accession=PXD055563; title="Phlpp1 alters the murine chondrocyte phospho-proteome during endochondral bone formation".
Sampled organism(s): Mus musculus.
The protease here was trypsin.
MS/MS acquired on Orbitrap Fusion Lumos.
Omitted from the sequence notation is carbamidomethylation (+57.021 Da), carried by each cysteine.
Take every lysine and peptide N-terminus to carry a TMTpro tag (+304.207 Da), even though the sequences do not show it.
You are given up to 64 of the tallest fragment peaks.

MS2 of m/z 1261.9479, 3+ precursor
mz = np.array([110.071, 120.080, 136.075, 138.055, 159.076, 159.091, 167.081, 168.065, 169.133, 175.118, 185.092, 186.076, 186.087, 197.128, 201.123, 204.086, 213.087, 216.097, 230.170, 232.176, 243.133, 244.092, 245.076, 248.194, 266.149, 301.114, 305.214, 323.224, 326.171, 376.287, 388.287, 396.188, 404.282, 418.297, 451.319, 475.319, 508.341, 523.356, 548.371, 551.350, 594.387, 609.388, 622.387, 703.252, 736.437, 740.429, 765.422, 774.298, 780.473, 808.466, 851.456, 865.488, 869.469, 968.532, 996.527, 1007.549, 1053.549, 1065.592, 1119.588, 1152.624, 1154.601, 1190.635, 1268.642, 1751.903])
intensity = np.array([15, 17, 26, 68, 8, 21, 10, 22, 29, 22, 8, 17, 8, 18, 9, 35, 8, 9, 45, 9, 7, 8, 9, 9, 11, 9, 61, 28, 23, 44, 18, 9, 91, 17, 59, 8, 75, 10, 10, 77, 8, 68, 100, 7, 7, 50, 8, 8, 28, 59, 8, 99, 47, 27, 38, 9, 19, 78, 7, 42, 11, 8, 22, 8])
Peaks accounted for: 622.387 b3; 865.488 b5; 404.282 b1; 1065.592 y7; 551.350 b2; 508.341 y2; 609.388 y3; 305.214 cleaved tag; 808.466 b4; 451.319 y1; 740.429 y4; 869.469 y5; 376.287 a1; 1152.624 y8; 996.527 b6; 169.133 internal-PV-CO; 780.473 a4; 968.532 y6; 136.075 Y immonium; 326.171 internal-PVE; 1268.642 b9; 159.091 W immonium; 1053.549 b7; 197.128 internal-PV; 120.080 F immonium; 1154.601 b8; 167.081 internal-SP-H2O; 523.356 a2; 245.076 internal-DE; 301.114 internal-GQD; 216.097 internal-TN; 159.076 internal-GT; 244.092 internal-QD; 186.087 internal-GQ; 594.387 a3; 851.456 y5-H2O; 185.092 internal-SP
Likeliest peptide: VFAWGMGTNYQLGTGQDEDAWSPVEMTGK
Confidence: 99%
Elemental formula: C156[13C]14H253N37[15N]4O52S2
Calculated monoisotopic mass: 3782.8206 Da
Precursor error: +0.3 ppm
Backbone bonds with an ion: 17 of 28
Protein match: Regulator of chromosome condensation (Rcc1, Q8VE37)
Precursor neutral mass: 3782.822 Da
Order taken from the database: Y10-W21